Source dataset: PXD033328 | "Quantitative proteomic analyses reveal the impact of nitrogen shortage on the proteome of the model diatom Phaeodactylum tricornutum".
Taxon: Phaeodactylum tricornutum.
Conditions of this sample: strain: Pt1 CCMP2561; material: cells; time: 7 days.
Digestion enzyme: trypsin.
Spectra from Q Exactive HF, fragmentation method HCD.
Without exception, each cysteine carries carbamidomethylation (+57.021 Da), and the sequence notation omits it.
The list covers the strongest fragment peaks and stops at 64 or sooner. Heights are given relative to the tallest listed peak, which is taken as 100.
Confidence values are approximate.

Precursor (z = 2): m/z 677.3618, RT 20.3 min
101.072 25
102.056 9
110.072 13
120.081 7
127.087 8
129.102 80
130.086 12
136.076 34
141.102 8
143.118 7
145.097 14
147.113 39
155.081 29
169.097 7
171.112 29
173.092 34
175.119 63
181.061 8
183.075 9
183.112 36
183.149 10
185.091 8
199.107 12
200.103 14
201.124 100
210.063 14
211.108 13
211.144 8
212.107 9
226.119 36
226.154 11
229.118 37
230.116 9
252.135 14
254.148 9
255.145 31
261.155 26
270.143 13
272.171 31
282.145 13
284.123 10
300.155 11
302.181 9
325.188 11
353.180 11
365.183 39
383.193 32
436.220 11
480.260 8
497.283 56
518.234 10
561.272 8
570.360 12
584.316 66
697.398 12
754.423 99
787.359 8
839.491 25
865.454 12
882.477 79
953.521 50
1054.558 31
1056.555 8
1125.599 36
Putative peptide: EVATAQGLSPQPR
Estimated confidence: 99%
PTMs: none; Elemental formula: C57H96N18O20; Precursor mass error: +3.1 ppm; Explained intensity: 64%; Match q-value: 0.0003; Protein: Uncharacterized protein (PTTT1_LOCUS9368, A0A8J9X410); Neutral mass: 1352.709 Da
Interpreted peaks:
101.072 25 Imm-Q
102.056 9 a1
110.072 13 ?
120.081 7 ?
127.087 8 ?
129.102 80 ?
130.086 12 ?
136.076 34 ?
141.102 8 ?
143.118 7 internal-VA-CO
145.097 14 internal-AT-CO
147.113 39 ?
155.081 29 internal-AT-H2O
169.097 7 ?
171.112 29 internal-VA
173.092 34 internal-AT
175.119 63 y1
181.061 8 ?
183.075 9 ?
183.112 36 ?
183.149 10 ?
185.091 8 internal-SP
199.107 12 ?
200.103 14 internal-AQ
201.124 100 a2
210.063 14 ?
211.108 13 b2-H2O
211.144 8 ?
212.107 9 ?
226.119 36 internal-PQ
226.154 11 ?
229.118 37 b2
230.116 9 ?
252.135 14 ?
254.148 9 ?
255.145 31 y2-NH3
261.155 26 ?
270.143 13 ?
272.171 31 y2
282.145 13 b3-H2O
284.123 10 ?
300.155 11 b3
302.181 9 ?
325.188 11 ?
353.180 11 ?
365.183 39 ?
383.193 32 b4-H2O
436.220 11 ?
480.260 8 y4-NH3
497.283 56 y4
518.234 10 ?
561.272 8 ?
570.360 12 ?
584.316 66 y5
697.398 12 y6
754.423 99 y7
787.359 8 ?
839.491 25 ?
865.454 12 y8-NH3
882.477 79 y8
953.521 50 y9
1054.558 31 y10
1056.555 8 ?
1125.599 36 y11